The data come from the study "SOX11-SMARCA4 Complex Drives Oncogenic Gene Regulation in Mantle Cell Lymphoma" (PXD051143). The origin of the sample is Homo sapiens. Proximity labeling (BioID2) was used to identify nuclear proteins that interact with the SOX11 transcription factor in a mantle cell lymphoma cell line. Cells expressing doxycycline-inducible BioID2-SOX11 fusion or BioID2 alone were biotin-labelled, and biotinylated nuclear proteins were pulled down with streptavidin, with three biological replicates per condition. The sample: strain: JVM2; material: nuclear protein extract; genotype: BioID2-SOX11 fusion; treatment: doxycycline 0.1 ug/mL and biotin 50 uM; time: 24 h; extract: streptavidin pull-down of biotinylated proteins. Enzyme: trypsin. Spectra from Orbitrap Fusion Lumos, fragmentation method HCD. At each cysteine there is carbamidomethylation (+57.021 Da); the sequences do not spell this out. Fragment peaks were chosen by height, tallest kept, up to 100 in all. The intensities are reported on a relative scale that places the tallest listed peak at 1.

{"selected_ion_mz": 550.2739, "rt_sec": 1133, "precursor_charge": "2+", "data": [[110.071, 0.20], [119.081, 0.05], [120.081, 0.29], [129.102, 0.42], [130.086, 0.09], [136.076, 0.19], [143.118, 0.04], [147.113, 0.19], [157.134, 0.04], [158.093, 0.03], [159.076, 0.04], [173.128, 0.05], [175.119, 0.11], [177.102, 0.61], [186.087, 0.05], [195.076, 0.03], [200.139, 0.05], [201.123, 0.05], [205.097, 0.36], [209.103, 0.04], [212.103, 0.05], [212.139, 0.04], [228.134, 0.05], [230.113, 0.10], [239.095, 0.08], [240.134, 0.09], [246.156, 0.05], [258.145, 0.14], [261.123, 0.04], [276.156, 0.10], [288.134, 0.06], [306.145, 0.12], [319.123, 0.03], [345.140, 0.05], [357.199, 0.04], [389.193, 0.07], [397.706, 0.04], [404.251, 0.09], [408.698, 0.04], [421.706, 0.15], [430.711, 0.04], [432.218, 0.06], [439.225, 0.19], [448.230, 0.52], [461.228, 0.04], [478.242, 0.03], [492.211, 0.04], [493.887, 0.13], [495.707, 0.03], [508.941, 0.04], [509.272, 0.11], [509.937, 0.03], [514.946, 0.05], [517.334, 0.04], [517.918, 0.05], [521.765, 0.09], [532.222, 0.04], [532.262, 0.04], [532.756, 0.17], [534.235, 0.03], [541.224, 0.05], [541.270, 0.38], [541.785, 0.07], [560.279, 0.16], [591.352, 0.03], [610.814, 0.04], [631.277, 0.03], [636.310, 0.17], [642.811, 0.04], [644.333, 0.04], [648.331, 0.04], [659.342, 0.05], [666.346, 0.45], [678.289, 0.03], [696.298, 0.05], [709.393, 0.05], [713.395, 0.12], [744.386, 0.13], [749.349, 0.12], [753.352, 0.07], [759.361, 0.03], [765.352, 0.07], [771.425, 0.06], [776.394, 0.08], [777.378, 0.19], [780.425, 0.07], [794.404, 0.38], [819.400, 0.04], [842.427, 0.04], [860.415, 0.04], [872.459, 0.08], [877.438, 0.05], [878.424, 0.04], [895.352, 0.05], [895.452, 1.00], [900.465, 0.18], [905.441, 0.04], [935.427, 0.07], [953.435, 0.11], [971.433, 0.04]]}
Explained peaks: 147.11 [y_1+ +K]; 276.16 [y_2+ +E]; 404.25 [y_3+ +K]; 666.35 [y_5+ +DF]; 794.40 [y_6+ +Q]; 397.71 [y_6++]; 895.45 [y_7+ +T]; 448.23 [y_7++]; 521.77 [y_8++ +F]; 205.10 [b_2+ +GF]; 306.15 [b_3+ +T]; 696.30 [b_6+ +QDF]; 953.44 [b_8+ +KE]; 129.10 [y_1-H2O+]; 130.09 [y_1-NH3+]; 258.15 [y_2-H2O+]; 648.33 [y_5-H2O+]; 776.39 [y_6-H2O+]; 777.38 [y_6-NH3+]; 389.19 [y_6-NH3++]; 877.44 [y_7-H2O+]; 878.42 [y_7-NH3+]; 439.23 [y_7-H2O++]; 288.13 [b_3-H2O+]; 678.29 [b_6-H2O+]; 935.43 [b_8-H2O+]; 177.10 [a_2+]; 541.27 [precursor-H2O++]; 212.10 [int(TQ-H2O)]; 230.11 [int(TQ)]; 345.14 [int(TQD)]; 492.21 [int(FTQD)]; 120.08 [Imm-F]
Leading candidate: GFTQDFKEK (almost certain)
Mods: none
Formula: C50H74N12O16
Error: -1.2 ppm
Backbone bonds with an ion: 7 of 8
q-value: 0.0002
Taxon: Homo sapiens
Residues whose order the peaks leave open: D5-F6